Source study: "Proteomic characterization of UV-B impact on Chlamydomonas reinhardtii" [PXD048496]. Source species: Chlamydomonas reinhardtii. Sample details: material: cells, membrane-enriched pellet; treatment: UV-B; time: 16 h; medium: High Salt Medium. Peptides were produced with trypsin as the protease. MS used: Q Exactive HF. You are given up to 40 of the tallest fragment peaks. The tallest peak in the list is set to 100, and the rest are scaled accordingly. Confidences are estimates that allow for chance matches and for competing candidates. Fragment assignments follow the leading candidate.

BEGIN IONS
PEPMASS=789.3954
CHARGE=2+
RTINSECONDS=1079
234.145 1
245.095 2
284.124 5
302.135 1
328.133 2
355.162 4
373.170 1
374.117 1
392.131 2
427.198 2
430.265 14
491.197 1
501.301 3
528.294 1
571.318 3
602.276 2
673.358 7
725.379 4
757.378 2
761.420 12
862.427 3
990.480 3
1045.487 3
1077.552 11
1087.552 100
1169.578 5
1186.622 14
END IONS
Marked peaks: 234.15 y2 +SK, 430.27 y4 +PV, 501.30 y5 +A, 761.42 y7 +PY, 1077.55 y10 +TTN, 302.14 b3 +[Formyl]-TAT, 373.17 b4 +A, 602.28 b6 +QT, 284.12 b3-H2O, 355.16 b4-H2O
Best candidate: [Formyl]-TATAQTTNPYAPVSK, 0.85
Modified residues: formylation on the N-terminus
Mass error: +1.9 ppm
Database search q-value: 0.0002
Organism: Chlamydomonas reinhardtii
Order not shown by the fragments: T1-T3, T7-N8, P9-Y10, P12-V13, S14-K15